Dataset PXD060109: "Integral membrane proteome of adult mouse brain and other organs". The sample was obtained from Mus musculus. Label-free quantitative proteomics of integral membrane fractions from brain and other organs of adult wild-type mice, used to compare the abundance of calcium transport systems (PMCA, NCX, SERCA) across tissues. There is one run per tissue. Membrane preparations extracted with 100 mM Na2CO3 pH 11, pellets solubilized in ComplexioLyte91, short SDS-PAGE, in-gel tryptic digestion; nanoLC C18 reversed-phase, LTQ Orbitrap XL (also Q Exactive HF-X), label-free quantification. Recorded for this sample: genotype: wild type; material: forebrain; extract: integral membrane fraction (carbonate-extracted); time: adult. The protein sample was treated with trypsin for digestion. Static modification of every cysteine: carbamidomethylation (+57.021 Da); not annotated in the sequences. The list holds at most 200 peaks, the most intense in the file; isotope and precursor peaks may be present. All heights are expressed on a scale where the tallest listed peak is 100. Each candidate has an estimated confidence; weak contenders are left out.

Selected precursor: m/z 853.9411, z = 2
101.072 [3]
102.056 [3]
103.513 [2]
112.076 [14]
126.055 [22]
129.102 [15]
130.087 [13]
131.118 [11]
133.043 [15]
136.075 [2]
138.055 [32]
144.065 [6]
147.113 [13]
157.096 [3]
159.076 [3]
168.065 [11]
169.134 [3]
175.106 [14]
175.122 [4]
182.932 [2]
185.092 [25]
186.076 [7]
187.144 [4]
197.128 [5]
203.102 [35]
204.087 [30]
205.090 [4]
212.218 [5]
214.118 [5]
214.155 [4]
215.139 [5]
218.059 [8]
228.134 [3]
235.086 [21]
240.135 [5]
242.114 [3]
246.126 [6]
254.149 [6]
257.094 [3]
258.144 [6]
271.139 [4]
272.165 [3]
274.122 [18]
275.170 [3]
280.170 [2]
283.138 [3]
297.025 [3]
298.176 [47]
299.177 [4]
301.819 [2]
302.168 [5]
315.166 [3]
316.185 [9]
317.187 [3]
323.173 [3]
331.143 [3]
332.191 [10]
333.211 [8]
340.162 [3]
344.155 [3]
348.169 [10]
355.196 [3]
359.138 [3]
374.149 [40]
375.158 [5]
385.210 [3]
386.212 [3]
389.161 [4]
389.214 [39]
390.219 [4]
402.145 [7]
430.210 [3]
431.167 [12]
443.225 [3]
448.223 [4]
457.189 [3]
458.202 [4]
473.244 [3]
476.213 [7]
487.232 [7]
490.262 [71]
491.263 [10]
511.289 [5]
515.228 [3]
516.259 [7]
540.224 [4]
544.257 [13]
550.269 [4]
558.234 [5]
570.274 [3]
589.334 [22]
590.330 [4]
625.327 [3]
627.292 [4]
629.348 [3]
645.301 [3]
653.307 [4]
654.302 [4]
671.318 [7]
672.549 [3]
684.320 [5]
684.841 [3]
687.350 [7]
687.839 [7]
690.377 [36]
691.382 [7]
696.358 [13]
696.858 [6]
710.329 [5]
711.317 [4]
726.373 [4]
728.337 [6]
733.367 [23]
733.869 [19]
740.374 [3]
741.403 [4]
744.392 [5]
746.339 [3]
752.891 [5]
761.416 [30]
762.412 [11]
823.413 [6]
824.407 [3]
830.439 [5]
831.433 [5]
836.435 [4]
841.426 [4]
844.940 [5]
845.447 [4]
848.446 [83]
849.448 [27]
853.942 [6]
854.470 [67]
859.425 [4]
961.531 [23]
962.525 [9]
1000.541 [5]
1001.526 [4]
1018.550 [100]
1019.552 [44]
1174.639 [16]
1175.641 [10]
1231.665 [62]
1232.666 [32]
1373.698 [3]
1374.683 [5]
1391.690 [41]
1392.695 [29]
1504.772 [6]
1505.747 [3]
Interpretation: TTICGK[+27.9949]GLSATVTGGQK
Estimated confidence: highly likely, 90%
Other possibilities: none found
Mods: formylation on K6
Explained intensity: 69%
Backbone bonds with an ion: 15 of 16
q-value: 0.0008
From protein: Myelin proteolipid protein (Plp1, P60202)
Taxon: Mus musculus
Measured neutral mass: 1705.868 Da
Fragment annotation: 101.072: imm Q; 129.102: y1-18; 130.087: y1-17; 133.043: imm C(cam); 147.113: y1; 159.076: internal-SA; 175.106: a2; 185.092: b2-18; 187.144: internal-TI-28; 197.128: internal-TI-18; 203.102: b2; 214.118: internal-GK[+27.9949]; 215.139: internal-TI; 218.059: internal-CG; 246.126: internal-IC-28; 258.144: y2-17; 271.139: internal-GK[+27.9949]G; 274.122: internal-IC; 275.170: y2; 298.176: b3-18; 299.177: b3-18+i; 302.168: internal-TVT; 315.166: y3-17; 316.185: b3; 317.187: b3+i; 331.143: internal-ICG; 332.191: y3; 344.155: internal-TGGQ; 374.149: internal-CGK[+27.9949]; 389.214: y4; 390.219: y4+i; 431.167: internal-CGK[+27.9949]G; 448.223: a4; 458.202: b4-18; 476.213: b4; 487.232: internal-ICGK[+27.9949]; 490.262: y5; 491.263: y5+i; 515.228: b5-18; 589.334: y6; 671.318: b6-18; 687.350: y14-18(2+); 687.839: y14-17(2+); 690.377: y7; 691.382: y7+i; 696.358: y14(2+); 696.858: y14(2+)+i; 728.337: b7-18; 744.392: y8-17; 746.339: b7; 752.891: y15(2+); 761.416: y8; 830.439: y9-18; 831.433: a8; 841.426: b8-18; 844.940: parent-18(2+); 845.447: parent-18(2+)+i; 848.446: y9; 849.448: y9+i; 853.942: parent(2+); 859.425: b8; 961.531: y10; 1000.541: y11-18; 1001.526: y11-17; 1018.550: y11; 1019.552: y11+i; 1174.639: y12; 1175.641: y12+i; 1231.665: y13; 1232.666: y13+i; 1373.698: y14-18; 1374.683: y14-17; 1391.690: y14; 1392.695: y14+i; 1504.772: y15